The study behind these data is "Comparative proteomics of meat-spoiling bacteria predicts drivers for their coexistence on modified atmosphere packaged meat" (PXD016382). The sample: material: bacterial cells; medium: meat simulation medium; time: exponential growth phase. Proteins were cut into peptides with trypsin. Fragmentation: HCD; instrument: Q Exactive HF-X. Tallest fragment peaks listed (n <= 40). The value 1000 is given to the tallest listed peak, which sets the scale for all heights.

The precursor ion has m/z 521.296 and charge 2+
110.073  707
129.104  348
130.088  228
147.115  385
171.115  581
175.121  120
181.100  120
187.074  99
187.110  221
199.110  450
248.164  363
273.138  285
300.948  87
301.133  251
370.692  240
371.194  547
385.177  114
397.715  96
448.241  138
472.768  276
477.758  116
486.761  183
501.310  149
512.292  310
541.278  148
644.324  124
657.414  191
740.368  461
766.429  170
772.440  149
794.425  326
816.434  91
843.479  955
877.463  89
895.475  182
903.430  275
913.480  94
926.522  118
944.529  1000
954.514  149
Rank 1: PTADRPGVTK - 0.99
Mods: none | Monoisotopic mass: 1040.5615 Da | Matched intensity: 64% | Backbone bonds with an ion: 7 of 9 | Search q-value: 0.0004 | Measured neutral mass: 1040.577 Da | Peptide ends: one end was not made by the enzyme | Order not fixed by the main ion series: P6-V8
Fragment matches: 944.529 -> y9; 843.479 -> y8; 171.115 -> a2; 199.110 -> b2; 147.115 -> y1; 248.164 -> y2; 129.104 -> y1-H2O; 794.425 -> b8; 512.292 -> precursor-H2O++; 472.768 -> y9++; 130.088 -> y1-NH3; 657.414 -> y6; 895.475 -> b9; 766.429 -> a8; 501.310 -> y5; 772.440 -> y7; 541.278 -> b5; 448.241 -> b9++; 181.100 -> b2-H2O; 926.522 -> y9-H2O; 385.177 -> b4; 187.074 -> int. AD; 397.715 -> b8++; 877.463 -> b9-H2O